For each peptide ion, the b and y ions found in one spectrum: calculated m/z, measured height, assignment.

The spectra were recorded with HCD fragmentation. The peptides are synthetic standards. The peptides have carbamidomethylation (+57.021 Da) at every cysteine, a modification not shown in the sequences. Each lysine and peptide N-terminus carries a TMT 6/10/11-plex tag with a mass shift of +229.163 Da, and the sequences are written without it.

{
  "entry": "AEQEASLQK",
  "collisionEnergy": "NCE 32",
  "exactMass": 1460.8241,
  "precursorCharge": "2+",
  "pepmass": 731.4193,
  "mz_values": [376.276, 430.250, 704.450, 775.488, 301.207, 1032.589, 1086.563, 504.334, 758.388, 845.420, 1161.631, 958.504, 558.308, 617.418, 904.530],
  "intensity_values": [100, 78, 69, 65, 62, 60, 59, 57, 56, 54, 49, 44, 35, 33, 33],
  "label": ["y_1", "b_2", "y_4", "y_5", "b_1", "y_7", "b_8", "y_2", "b_5", "b_6", "y_8", "b_7", "b_3", "y_3", "y_6"]
}

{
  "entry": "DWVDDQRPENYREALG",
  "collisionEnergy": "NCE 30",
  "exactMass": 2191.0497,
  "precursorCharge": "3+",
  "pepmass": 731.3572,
  "mz_values": [666.836, 860.399, 724.350, 745.372, 1048.506, 345.197, 572.783, 531.276, 924.437, 630.345, 742.852, 822.410, 189.123, 524.757, 685.831, 602.807, 708.367, 824.384, 831.398],
  "intensity_values": [100, 38, 17, 14, 11, 8, 7, 5, 5, 4, 3, 3, 2, 2, 2, 1, 1, 1, 1],
  "label": ["y_11++", "b_5", "y_12++", "b_4", "y_9", "b_1", "b_7++", "b_2", "y_15++", "b_3", "b_10++", "y_7", "y_2", "y_9++", "b_9++", "y_10++", "y_6", "b_11++", "y_14++"]
}

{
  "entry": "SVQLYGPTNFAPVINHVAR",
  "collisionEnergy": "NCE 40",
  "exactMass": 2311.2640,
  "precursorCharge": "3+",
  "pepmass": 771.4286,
  "mz_values": [544.329, 657.413, 905.532, 820.477, 877.498, 416.271, 976.569, 709.410, 317.202, 175.119, 596.326, 808.479, 482.283, 1123.637, 246.156, 1189.641, 345.224, 1237.680, 453.269, 562.322, 1075.599, 1338.728, 355.209, 1336.710],
  "intensity_values": [100, 90, 86, 51, 48, 28, 24, 19, 17, 15, 15, 10, 9, 9, 6, 6, 5, 5, 4, 4, 3, 3, 2, 1],
  "label": ["b_3", "b_4", "y_8", "b_5", "b_6", "b_2", "y_9", "y_6", "b_1", "y_1", "y_5", "y_7", "y_4", "y_10", "y_2", "b_9", "y_3", "y_11", "y_8++", "y_10++", "b_8", "y_12", "y_6++", "b_10"]
}

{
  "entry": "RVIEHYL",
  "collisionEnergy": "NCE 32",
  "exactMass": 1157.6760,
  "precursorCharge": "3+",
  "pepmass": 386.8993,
  "mz_values": [432.766, 364.237, 727.466, 295.165, 132.102, 386.271, 193.639, 299.716, 514.298, 864.525, 243.174, 598.424],
  "intensity_values": [100, 91, 20, 8, 6, 6, 3, 3, 3, 3, 2, 2],
  "label": ["b_5++", "b_4++", "b_4", "y_2", "y_1", "b_1", "b_1++", "b_3++", "b_6++", "b_5", "b_2++", "b_3"]
}

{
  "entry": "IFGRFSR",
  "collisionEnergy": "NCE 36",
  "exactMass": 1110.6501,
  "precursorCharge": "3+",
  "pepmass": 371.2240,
  "mz_values": [343.254, 409.219, 175.119, 262.151, 385.209, 490.323, 352.226, 547.344, 769.410, 311.675, 283.164, 622.342, 205.113, 425.760],
  "intensity_values": [100, 61, 55, 43, 40, 29, 28, 21, 9, 7, 3, 3, 2, 2],
  "label": ["b_1", "y_3", "y_1", "y_2", "y_6++", "b_2", "b_4++", "b_3", "y_6", "y_5++", "y_4++", "y_5", "y_3++", "b_5++"]
}

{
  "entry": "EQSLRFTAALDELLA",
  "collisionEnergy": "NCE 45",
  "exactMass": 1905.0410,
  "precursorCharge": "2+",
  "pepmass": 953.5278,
  "mz_values": [731.399, 574.303, 359.213, 487.271, 687.387, 546.306, 617.343, 581.825, 203.139, 1461.790, 673.885, 1233.679, 795.920, 843.489, 1162.642, 990.557],
  "intensity_values": [100, 62, 58, 56, 42, 31, 29, 23, 22, 18, 15, 15, 7, 7, 6, 3],
  "label": ["b_11++", "b_3", "b_1", "b_2", "b_4", "b_7++", "b_9++", "b_8++", "y_2", "b_11", "b_10++", "b_9", "b_12++", "b_5", "b_8", "b_6"]
}

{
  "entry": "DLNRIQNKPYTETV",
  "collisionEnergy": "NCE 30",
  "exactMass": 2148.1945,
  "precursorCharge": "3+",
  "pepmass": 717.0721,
  "mz_values": [711.396, 219.134, 345.197, 364.716],
  "intensity_values": [100, 40, 40, 20],
  "label": ["y_10++", "y_2", "b_1", "b_4++"]
}